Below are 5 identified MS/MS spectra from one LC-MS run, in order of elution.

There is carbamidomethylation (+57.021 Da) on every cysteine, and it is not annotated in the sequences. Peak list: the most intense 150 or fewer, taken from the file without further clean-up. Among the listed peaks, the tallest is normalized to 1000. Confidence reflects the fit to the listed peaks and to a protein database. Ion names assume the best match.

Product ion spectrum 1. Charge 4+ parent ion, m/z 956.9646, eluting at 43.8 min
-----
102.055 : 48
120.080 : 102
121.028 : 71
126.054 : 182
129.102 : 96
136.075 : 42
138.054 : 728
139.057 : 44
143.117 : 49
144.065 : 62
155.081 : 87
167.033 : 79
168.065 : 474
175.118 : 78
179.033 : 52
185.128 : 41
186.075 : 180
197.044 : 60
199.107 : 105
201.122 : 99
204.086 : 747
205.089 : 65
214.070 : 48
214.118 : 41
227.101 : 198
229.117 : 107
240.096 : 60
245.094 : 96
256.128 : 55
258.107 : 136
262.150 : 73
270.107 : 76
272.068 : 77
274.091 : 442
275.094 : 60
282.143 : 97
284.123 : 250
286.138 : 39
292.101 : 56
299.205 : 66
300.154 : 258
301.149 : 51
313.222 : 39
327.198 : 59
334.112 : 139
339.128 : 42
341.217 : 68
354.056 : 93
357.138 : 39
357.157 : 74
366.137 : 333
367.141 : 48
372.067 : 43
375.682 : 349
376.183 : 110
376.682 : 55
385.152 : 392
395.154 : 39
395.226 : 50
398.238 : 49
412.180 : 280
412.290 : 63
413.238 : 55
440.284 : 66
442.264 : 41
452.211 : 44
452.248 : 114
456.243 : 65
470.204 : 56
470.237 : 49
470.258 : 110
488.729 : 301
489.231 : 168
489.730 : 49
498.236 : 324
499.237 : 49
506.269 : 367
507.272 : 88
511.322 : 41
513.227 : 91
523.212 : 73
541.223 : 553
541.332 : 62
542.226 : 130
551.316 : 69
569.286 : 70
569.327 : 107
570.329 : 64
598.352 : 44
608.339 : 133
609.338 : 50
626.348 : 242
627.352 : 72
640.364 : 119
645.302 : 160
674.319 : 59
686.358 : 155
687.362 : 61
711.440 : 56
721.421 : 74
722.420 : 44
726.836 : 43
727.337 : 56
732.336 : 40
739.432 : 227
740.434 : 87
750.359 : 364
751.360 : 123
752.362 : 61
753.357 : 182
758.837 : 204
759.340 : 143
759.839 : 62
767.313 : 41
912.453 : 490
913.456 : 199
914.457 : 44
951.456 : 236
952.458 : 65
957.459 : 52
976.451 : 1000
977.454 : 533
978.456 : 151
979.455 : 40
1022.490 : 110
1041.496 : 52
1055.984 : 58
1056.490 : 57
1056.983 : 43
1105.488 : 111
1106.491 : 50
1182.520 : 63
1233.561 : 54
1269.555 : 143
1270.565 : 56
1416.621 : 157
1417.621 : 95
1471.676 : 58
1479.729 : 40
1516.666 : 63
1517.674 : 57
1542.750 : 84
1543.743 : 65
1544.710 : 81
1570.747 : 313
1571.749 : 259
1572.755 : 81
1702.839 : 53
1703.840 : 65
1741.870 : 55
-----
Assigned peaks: a1 = 102.06, immonium F = 120.08, y1 = 175.12, a2 = 201.12, int GVG = 214.12, b2 = 229.12, y2 = 262.15, int PGD = 270.11, b3-18 = 282.14, int PGE = 284.12, b3 = 300.15, int LGVG = 327.20, int VALG = 341.22, int PGDS = 357.14, int CVP = 357.16, y6^2 = 375.68, y6^2+i = 376.18, y6^2+2i = 376.68, b4-18 = 395.23, int PGEQ = 412.18, b4 = 413.24, a5 = 442.26, b5-18 = 452.25, b5 = 470.26, y8^2 = 488.73, y8^2+i = 489.23, y8^2+2i = 489.73, y4 = 506.27, y4+i = 507.27, int PGEQE = 541.22, a6 = 541.33, int PGEQE+i = 542.23, b6-18 = 551.32, int PGDSIV = 569.29, b6 = 569.33, b6+i = 570.33, a7 = 598.35, b7-18 = 608.34, b7-18+i = 609.34, b7 = 626.35, b7+i = 627.35, y6-64 = 686.36, y6-64+i = 687.36, a8 = 711.44, b8-18 = 721.42, b8-18+i = 722.42, y13-64^2 = 726.84, y13-64^2+i = 727.34, b8 = 739.43, b8+i = 740.43, y6 = 750.36, y6+i = 751.36, y6+2i = 752.36, y13^2 = 758.84, y13^2+i = 759.34, y13^2+2i = 759.84, y8-64 = 912.45, y8-64+i = 913.46, y8-64+2i = 914.46, y8 = 976.45, y8+i = 977.45, y8+2i = 978.46, y8+3i = 979.46, y9-64 = 1041.50, y9 = 1105.49, y9+i = 1106.49, y10 = 1233.56, y13 = 1516.67, y13+i = 1517.67
ID: EVALGVGIPGDSIVTLADRGECVPGEQEPEPM[+15.9949]PFSR 0.90
Modified residues: oxidation on M32
Theoretical neutral mass: 3823.8397 Da
Protein: Protein AMBP (AMBP, A0A5F5PEG5)
Protein's organism: Equus caballus
Observed mass: 3823.829 Da
Order not fixed by the main ion series: E1-V2, P9-V23, P24-E26, P29-E30, P31-M32, P33-F34

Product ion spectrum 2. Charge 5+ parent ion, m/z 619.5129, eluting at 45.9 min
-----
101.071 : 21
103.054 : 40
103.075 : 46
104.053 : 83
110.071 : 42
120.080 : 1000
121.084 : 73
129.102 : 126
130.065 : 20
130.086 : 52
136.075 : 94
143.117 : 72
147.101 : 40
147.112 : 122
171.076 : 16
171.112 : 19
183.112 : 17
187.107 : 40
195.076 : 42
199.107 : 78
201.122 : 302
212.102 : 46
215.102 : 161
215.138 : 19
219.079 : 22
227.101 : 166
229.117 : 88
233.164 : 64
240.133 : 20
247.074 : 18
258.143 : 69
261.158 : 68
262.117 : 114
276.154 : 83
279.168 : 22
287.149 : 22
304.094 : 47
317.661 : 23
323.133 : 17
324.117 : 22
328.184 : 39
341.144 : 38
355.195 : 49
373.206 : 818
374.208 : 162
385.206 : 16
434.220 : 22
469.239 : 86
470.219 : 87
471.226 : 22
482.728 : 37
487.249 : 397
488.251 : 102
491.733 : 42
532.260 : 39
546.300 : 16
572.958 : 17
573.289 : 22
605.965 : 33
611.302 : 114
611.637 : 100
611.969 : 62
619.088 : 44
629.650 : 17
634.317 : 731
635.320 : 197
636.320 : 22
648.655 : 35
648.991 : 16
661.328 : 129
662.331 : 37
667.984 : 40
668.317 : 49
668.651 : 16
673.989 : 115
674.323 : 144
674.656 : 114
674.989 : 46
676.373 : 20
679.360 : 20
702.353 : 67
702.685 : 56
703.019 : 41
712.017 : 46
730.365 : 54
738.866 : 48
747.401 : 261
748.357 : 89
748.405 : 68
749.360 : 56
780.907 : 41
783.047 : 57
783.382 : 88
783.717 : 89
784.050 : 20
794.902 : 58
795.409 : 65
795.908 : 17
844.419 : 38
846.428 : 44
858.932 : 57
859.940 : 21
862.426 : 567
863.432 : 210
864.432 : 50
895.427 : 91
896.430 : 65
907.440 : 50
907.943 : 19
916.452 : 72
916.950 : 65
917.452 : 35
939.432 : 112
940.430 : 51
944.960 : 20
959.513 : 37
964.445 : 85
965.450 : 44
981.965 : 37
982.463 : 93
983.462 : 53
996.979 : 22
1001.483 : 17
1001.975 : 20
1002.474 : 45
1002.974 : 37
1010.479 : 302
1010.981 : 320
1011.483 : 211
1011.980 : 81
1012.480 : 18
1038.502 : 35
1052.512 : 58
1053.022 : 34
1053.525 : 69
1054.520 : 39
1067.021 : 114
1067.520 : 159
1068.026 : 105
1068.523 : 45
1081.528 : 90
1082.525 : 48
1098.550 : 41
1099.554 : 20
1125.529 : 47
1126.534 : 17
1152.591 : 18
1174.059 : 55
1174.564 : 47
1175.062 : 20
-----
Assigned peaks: immonium Q = 101.07, immonium M = 104.05, immonium H = 110.07, immonium F = 120.08, immonium F+i = 121.08, y1-18 = 129.10, y1-17 = 130.09, int GL-28 = 143.12, y1 = 147.11, int GL = 171.11, y3^2 = 187.11, int PE-28 = 199.11, int DL-28 = 201.12, int NP = 212.10, int VD = 215.10, int DM-28 = 219.08, int PE = 227.10, int DL = 229.12, int LF-28 = 233.16, int DM = 247.07, y2-18 = 258.14, int LF = 261.16, int FN = 262.12, y2 = 276.15, b2-17 = 287.15, int DMG = 304.09, y5^2 = 317.66, int NPE-18 = 323.13, int LVD = 328.18, int NPE = 341.14, y3-18 = 355.20, y3 = 373.21, y3+i = 374.21, int GLVD = 385.21, y4-18 = 469.24, y4-17 = 470.22, y4-17+i = 471.23, b8-18^2 = 482.73, y4 = 487.25, y4+i = 488.25, b8^2 = 491.73, b9-18^2 = 532.26, b4 = 546.30, b14^3 = 572.96, b14^3+i = 573.29, b15^3 = 611.30, b15^3+i = 611.64, b15^3+2i = 611.97, y5 = 634.32, y5+i = 635.32, y5+2i = 636.32, b5 = 661.33, b5+i = 662.33, b17^3 = 673.99, b17^3+i = 674.32, b17^3+2i = 674.66, b17^3+3i = 674.99, y6 = 747.40, b6 = 748.36, y6+i = 748.41, b6+i = 749.36, b20^3 = 783.05, b20^3+i = 783.38, b20^3+2i = 783.72, b20^3+3i = 784.05, b13^2 = 794.90, b13^2+i = 795.41, b13^2+2i = 795.91, y7-18 = 844.42, b14^2 = 858.93, y7 = 862.43, y7+i = 863.43, y7+2i = 864.43, b7 = 895.43, b7+i = 896.43, b15-18^2 = 907.44, b15-18^2+i = 907.94, b15^2 = 916.45, b15^2+i = 916.95, b15^2+2i = 917.45, b8-18 = 964.45, b8-18+i = 965.45, b16^2 = 981.97, b8 = 982.46, b8+i = 983.46, b17^2 = 1010.48, b17^2+i = 1010.98, b17^2+2i = 1011.48, b17^2+3i = 1011.98, a9 = 1053.53, a9+i = 1054.52, b18^2 = 1067.02, b18^2+i = 1067.52, b18^2+2i = 1068.03, b18^2+3i = 1068.52, b9 = 1081.53, b9+i = 1082.53, b20^2 = 1174.06, b20^2+i = 1174.56, b20^2+2i = 1175.06
ID: FRIEDSFSVKEHLQDMGLVDLFNPEK 0.99
Modified residues: none
Theoretical neutral mass: 3092.5277 Da
Protein: Antithrombin-III (SERPINC1, A0A9L0S3J2)
Protein's organism: Equus caballus
Observed mass: 3092.528 Da
Order not fixed by the main ion series: F1-E4, K10-L13

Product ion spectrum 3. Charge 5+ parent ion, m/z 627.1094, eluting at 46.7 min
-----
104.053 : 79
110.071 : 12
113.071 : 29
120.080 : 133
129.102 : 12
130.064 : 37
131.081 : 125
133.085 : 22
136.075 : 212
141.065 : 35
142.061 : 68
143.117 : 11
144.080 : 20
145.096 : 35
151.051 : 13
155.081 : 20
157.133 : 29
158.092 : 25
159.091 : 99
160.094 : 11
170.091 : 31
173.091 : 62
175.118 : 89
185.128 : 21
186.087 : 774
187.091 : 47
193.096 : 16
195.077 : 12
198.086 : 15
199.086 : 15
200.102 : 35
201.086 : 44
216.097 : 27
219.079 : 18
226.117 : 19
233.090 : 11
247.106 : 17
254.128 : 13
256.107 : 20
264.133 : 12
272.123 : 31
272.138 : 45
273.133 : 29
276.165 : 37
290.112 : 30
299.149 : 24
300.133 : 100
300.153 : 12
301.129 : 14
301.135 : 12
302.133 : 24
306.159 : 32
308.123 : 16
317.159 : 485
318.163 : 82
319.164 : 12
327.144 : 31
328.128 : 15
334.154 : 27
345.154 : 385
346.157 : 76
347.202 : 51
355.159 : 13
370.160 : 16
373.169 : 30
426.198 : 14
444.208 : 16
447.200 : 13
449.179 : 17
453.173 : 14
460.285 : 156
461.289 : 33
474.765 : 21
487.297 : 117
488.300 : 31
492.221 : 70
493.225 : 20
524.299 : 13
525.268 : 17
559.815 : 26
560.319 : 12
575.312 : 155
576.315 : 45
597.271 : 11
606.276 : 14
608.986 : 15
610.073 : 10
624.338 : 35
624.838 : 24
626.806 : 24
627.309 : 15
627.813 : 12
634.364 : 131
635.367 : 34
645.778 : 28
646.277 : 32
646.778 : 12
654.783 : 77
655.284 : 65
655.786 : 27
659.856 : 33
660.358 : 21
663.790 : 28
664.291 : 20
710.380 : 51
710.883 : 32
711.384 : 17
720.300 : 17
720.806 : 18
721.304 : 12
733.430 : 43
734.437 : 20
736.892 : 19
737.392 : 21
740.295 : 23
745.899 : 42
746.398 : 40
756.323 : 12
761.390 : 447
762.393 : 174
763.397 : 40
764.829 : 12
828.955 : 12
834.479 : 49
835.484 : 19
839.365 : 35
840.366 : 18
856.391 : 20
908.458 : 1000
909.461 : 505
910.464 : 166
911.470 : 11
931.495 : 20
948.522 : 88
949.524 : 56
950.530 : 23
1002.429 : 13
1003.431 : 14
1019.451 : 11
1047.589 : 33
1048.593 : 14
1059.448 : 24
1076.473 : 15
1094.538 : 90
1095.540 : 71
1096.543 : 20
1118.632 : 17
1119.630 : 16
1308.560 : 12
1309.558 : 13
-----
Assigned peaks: immonium M = 104.05, immonium H = 110.07, immonium F = 120.08, immonium Y = 136.08, y1-17 = 158.09, y1 = 175.12, a2 = 264.13, int AEA = 272.12, int GYS-18 = 290.11, int EAV = 300.15, int TAE = 302.13, int GYS = 308.12, b6-18^2 = 370.16, int ATAE = 373.17, y8^2 = 474.77, y4 = 487.30, y4+i = 488.30, y9^2 = 524.30, y10^2 = 559.82, y10^2+i = 560.32, y11^2 = 624.34, y11^2+i = 624.84, y5 = 634.36, y5+i = 635.37, b11-18^2 = 654.78, b11-18^2+i = 655.28, b11-18^2+2i = 655.79, y12^2 = 659.86, y12^2+i = 660.36, b11^2 = 663.79, b11^2+i = 664.29, y13^2 = 710.38, y13^2+i = 710.88, y13^2+2i = 711.38, b12-18^2 = 720.30, b12-18^2+i = 720.81, b12-18^2+2i = 721.30, y6 = 733.43, y6+i = 734.44, y14-18^2 = 736.89, y14-17^2 = 737.39, b6-17 = 740.30, y14^2 = 745.90, y14^2+i = 746.40, b13^2 = 764.83, y16-18^2 = 828.96, y7 = 834.48, y7+i = 835.48, b7-17 = 839.37, b7-17+i = 840.37, b7 = 856.39, y8-17 = 931.50, y8 = 948.52, y8+i = 949.52, y8+2i = 950.53, b8-17 = 1002.43, b8-17+i = 1003.43, b8 = 1019.45, y9 = 1047.59, y9+i = 1048.59, b9-17 = 1059.45, b9 = 1076.47, y10 = 1118.63, y10+i = 1119.63, b11-18 = 1308.56, b11-18+i = 1309.56
ID: QYDVHNVYGYSMAIATAEAVNTVFPSKR 0.99
Modified residues: none
Theoretical neutral mass: 3130.5182 Da
Protein: Maltase-glucoamylase (MGAM, A0A3Q2LDB5)
Protein's organism: Equus caballus
Observed mass: 3130.511 Da
Order not fixed by the main ion series: Q1-V7, Y10-S11, M12-A13, P25-K27

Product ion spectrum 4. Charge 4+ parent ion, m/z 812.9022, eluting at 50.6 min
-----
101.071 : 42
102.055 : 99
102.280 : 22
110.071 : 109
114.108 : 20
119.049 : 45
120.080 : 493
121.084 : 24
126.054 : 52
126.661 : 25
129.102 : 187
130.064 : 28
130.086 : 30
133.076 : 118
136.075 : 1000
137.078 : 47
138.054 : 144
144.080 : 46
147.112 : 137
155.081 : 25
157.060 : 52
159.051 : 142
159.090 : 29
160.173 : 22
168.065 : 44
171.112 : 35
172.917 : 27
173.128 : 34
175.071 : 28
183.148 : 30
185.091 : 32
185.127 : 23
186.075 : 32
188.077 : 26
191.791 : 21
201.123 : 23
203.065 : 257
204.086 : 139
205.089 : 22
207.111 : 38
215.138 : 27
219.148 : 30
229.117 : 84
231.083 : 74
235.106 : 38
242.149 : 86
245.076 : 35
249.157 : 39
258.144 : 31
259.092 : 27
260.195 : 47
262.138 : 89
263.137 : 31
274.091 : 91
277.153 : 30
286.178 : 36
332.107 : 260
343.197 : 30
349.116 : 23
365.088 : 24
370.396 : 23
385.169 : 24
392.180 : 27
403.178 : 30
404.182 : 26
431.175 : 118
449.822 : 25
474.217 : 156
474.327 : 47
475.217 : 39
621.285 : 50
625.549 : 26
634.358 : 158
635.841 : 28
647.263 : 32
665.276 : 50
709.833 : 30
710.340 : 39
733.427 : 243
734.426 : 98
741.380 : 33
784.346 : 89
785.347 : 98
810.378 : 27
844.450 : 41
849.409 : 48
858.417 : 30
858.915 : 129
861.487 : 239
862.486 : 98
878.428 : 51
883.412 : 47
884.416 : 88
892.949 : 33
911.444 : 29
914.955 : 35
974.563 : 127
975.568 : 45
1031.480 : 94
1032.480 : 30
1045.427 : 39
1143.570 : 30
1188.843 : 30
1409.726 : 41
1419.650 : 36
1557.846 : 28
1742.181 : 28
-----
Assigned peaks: immonium Q = 101.07, immonium E = 102.06, immonium H = 110.07, immonium F = 120.08, immonium F+i = 121.08, y1-18 = 129.10, y1-17 = 130.09, immonium Y = 136.08, immonium Y+i = 137.08, y1 = 147.11, int LG = 171.11, int TV-28 = 173.13, a2 = 175.07, int AL = 185.13, int TV = 201.12, b2 = 203.07, int YA-28 = 207.11, int TL = 215.14, int EV = 229.12, int YA = 235.11, int LQ = 242.15, int DE = 245.08, int YL-28 = 249.16, y2 = 260.20, int VY = 263.14, int YL = 277.15, b3 = 332.11, int EVY = 392.18, a4 = 403.18, b4 = 431.18, y4 = 474.33, y5 = 634.36, b6-18 = 647.26, b6 = 665.28, y6 = 733.43, y6+i = 734.43, y7-17 = 844.45, y7 = 861.49, y7+i = 862.49, y8 = 974.56, y8+i = 975.57
ID: SDEVYALGAFDGLHTVEGSYYLQVCTLLK 0.90
Modified residues: only the fixed ones
Theoretical neutral mass: 3247.5747 Da
Protein: Pantetheinase (VNN1, F6Z129)
Protein's organism: Equus caballus
Observed mass: 3247.580 Da
Order not fixed by the main ion series: S1-D2, Y5-A6, L7-Y21, T26-L27

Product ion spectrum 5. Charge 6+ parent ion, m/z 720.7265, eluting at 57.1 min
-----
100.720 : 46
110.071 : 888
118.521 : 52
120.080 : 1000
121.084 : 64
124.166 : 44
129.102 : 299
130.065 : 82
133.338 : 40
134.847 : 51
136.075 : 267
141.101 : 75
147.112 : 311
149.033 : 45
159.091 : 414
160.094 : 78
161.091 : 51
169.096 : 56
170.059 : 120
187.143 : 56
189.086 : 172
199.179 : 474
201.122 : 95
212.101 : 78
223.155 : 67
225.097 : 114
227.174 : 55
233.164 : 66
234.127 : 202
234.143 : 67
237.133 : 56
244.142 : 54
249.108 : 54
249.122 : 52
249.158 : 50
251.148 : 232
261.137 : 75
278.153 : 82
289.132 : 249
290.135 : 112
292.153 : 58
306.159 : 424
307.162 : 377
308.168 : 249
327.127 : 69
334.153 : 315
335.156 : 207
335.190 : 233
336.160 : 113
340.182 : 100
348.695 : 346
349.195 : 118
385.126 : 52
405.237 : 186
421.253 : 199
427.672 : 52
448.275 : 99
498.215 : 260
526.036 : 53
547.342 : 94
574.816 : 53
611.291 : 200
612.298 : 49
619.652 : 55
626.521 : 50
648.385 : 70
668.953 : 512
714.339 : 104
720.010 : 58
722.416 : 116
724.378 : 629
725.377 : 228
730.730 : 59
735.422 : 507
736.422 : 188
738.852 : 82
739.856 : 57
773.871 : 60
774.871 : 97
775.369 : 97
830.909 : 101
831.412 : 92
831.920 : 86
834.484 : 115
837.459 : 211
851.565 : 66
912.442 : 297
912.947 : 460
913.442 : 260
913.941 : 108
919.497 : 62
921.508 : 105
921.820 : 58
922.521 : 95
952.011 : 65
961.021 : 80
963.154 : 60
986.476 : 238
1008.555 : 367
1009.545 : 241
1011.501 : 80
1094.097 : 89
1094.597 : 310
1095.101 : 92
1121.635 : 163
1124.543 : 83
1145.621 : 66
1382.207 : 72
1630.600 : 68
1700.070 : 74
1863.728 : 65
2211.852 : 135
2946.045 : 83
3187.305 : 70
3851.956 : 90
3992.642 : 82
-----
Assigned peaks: immonium H = 110.07, immonium F = 120.08, immonium F+i = 121.08, y1-18 = 129.10, y1 = 147.11, y3-18^2 = 159.09, a2 = 199.18, b2 = 227.17, y2 = 234.14, int AVH = 308.17, int PND = 327.13, y3 = 335.19, int SHC = 385.13, int LAVH = 421.25, y4 = 448.28, y5 = 547.34, b5 = 611.29, b5+i = 612.30, y6 = 648.39, b6 = 724.38, b6+i = 725.38, y7 = 735.42, y7+i = 736.42, y8 = 834.48, b7 = 837.46, y9 = 921.51, y18-17^2 = 952.01, y10 = 1008.56, y21^2 = 1094.10, y11 = 1121.64, y36-17 = 3851.96
ID: LLSHCLLSTLAVHLPNDFTPAVHASLDKFLSSVSTVLTSK 0.90
Modified residues: only the fixed ones
Theoretical neutral mass: 4318.3035 Da
Observed mass: 4318.315 Da
Order not fixed by the main ion series: S3-C5, S8-T19, P20-F29

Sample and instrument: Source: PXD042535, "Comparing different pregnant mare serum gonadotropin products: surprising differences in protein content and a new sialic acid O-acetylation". Derived from Equus caballus. The study compares the protein composition and the site-specific N-glycosylation of four commercial pregnant mare serum gonadotropin (equine chorionic gonadotropin) products by proteomics. Each product is one run, analysed for protein identification and glycopeptides. The sample: material: pregnant mare serum gonadotropin product; product: company B. The proteins underwent trypsin digestion. Data were collected on Q Exactive.